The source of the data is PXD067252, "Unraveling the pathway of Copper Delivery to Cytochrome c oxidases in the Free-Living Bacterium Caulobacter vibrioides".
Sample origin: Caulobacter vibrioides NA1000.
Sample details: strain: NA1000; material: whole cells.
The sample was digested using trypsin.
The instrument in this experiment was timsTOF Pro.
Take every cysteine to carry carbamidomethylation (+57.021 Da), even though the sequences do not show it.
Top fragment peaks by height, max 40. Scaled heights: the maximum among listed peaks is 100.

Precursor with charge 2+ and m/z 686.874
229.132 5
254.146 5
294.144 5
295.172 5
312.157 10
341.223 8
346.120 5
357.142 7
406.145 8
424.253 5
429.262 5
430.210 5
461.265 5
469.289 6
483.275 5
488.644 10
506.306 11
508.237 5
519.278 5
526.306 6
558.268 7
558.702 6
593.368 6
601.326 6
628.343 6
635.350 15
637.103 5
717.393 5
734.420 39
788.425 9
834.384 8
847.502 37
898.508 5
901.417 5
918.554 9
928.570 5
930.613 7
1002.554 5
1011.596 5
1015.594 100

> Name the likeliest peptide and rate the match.
1) EDIPALVEAFIR (very strong, 99%)

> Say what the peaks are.
1015.594 = y9; 734.420 = y6; 847.502 = y7; 635.350 = y5; 506.306 = y4; 424.253 = y7++; 508.237 = b5-H2O; 717.393 = y6-NH3

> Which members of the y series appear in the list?
y4, y5, y6, y7 and y9.